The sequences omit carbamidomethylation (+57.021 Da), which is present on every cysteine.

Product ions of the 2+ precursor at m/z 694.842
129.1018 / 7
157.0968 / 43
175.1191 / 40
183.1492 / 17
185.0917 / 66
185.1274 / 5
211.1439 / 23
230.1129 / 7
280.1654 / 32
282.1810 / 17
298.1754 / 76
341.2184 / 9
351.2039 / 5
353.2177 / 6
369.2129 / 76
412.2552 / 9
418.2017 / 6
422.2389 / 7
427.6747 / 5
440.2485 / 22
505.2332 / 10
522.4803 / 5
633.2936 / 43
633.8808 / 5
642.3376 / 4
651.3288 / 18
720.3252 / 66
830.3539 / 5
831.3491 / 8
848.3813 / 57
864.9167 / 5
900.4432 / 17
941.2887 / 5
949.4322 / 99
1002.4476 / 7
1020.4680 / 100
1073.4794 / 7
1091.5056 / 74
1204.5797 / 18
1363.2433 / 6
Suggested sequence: SPLAATQSGASAGDR - 99%
Mods: none
Chemical formula: C55H93N19O23
Calculated monoisotopic mass: 1387.6692 Da
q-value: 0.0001
Protein's organism: Toxoplasma gondii
Order not shown by the fragments: G9-A10, A12-D14
Peaks accounted for: a2 157.0968, y1 175.1191, int. PL-CO 183.1492, b2 185.0917, int. LA 185.1274, int. PL 211.1439, int. TQ 230.1129, b3-H2O 280.1654, int. PLA 282.1810, b3 298.1754, a4 341.2184, b4-H2O 351.2039, int. PLAA 353.2177, b4 369.2129, a5 412.2552, y4 418.2017, b5-H2O 422.2389, b5 440.2485, y5 505.2332, y7 633.2936, y14++ 651.3288, y8 720.3252, y9-NH3 831.3491, y9 848.3813, y10 949.4322, y11 1020.4680, y12 1091.5056, y13 1204.5797

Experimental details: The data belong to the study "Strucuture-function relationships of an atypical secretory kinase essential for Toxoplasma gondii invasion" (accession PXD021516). Material from Toxoplasma gondii GT1 was analysed. Digestion was done with trypsin. The instrument was Q Exactive Plus.